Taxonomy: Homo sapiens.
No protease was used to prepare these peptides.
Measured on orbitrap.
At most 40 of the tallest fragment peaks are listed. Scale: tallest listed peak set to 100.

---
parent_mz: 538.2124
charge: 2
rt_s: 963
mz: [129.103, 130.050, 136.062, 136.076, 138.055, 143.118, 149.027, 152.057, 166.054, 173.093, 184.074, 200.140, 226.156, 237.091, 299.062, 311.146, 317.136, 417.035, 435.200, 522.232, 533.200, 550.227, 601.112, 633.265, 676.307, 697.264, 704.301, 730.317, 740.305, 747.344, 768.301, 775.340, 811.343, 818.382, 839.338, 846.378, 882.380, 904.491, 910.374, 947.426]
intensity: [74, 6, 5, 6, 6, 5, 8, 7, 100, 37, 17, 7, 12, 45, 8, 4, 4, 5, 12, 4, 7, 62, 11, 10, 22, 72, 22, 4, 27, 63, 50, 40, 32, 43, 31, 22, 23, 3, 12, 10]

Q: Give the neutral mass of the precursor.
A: 1074.410 Da, which is the difference m/z − 1.00728 multiplied by 2.

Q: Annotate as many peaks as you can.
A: 166.054 is y1 +M[+15.9949], 237.091 is y2 +A, 435.200 is b3 +RYD, 550.227 is b4 +D, 839.338 is b7 +MAS, 910.374 is b8 +A, 173.093 is y2-CH4SO, 533.200 is b4-NH3, 522.232 is a4, 811.343 is a7, 882.380 is a8, 136.076 is Imm-Y

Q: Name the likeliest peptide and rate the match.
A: RYDDMASAM[+15.9949]
Estimated probability: 0.95
Other possibilities: RYDDMSAAM[+15.9949] - 0.05